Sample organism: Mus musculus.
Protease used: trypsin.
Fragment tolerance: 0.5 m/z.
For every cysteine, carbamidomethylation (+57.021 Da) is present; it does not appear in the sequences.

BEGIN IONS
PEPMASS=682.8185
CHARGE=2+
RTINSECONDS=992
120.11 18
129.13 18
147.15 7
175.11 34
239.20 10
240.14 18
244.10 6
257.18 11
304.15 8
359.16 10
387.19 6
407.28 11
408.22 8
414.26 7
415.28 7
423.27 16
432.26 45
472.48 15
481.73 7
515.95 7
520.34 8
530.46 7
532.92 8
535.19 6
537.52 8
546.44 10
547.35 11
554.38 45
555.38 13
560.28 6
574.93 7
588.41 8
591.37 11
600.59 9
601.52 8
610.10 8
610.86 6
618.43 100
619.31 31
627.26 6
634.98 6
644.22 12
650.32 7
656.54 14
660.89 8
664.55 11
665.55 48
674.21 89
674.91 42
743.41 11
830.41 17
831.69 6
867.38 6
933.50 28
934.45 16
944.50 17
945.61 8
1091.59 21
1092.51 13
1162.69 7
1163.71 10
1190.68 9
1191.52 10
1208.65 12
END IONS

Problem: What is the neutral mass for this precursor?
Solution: Neutral mass: 1363.622 Da; formula: (m/z − 1.00728) × 2.

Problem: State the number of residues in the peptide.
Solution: 11 residues long.

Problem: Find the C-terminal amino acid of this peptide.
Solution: R (arginine).

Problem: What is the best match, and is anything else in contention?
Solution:
  QQFNSGRDQER, probability 99%

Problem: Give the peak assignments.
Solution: 120.11 is immonium F; 175.11 is y1; 239.20 is b2-H2O; 240.14 is b2-NH3; 257.18 is b2; 304.15 is y2; 387.19 is b3-NH3; 414.26 is y3-H2O; 432.26 is y3; 472.48 is y8-H2O²⁺; 547.35 is y4; 588.41 is b5-NH3; 644.22 is b6-H2O; 674.21 is prec-H2O²⁺; 743.41 is y6-NH3; 830.41 is y7-NH3; 933.50 is b8; 934.45 is b8 13C; 944.50 is y8-NH3; 945.61 is y8-NH3 13C; 1091.59 is y9-NH3; 1092.51 is y9-NH3 13C; 1162.69 is a10; 1190.68 is b10

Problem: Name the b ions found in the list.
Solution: b2, b8 and b10.

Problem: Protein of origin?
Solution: SR-related and CTD-associated factor 4 (Scaf4, Q7TSH6), residues 1027 to 1037.